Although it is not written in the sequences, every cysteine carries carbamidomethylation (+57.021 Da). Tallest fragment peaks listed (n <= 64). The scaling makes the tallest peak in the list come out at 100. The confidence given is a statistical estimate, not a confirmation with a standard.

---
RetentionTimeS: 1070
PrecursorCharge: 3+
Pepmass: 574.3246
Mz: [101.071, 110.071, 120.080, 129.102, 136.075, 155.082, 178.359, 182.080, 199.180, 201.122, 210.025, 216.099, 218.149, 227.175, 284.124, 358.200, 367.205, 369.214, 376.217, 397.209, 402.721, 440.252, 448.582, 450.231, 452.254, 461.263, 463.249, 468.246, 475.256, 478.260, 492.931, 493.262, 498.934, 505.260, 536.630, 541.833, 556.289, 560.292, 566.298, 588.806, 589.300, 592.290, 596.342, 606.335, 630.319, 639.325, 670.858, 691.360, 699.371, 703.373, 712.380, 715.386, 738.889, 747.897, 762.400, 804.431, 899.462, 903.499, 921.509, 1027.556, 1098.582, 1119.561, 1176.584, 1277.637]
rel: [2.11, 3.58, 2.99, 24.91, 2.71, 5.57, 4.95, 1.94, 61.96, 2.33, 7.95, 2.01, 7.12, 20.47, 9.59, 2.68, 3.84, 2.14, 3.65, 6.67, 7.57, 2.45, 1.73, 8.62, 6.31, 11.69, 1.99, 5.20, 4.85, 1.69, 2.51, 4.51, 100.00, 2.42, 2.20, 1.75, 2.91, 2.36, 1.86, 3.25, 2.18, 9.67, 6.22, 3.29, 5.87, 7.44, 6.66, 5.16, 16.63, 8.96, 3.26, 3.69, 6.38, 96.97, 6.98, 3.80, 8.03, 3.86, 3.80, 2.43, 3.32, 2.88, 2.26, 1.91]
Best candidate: LLPGELAKHAVSEGTKA, 99%
Mass error: +0.0 ppm
Bonds covered: 14 of 16
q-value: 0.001
Specificity: one end was not made by the enzyme
Peak labels: 110.071 (imm. H), 155.082 (int. PG), 199.180 (a2), 201.122 (y2-17), 218.149 (y2), 227.175 (b2), 284.124 (int. PGE), 376.217 (y4), 397.209 (int. LPGE), 450.231 (y9(2+)), 468.246 (int. PGELA), 498.934 (y15(3+)), 505.260 (y5), 536.630 (y16(3+)), 592.290 (y6), 596.342 (int. PGELAK), 606.335 (y12(2+)), 670.858 (y13(2+)), 691.360 (y7), 699.371 (y14(2+)), 738.889 (y15-18(2+)), 747.897 (y15(2+)), 762.400 (y8), 804.431 (y16(2+)), 899.462 (y9), 1027.556 (y10), 1098.582 (y11)

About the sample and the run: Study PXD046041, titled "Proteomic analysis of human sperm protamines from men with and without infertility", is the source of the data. Derived from Homo sapiens. Proteolytic enzyme: chymotrypsin. Acquisition instrument: Orbitrap Fusion Lumos.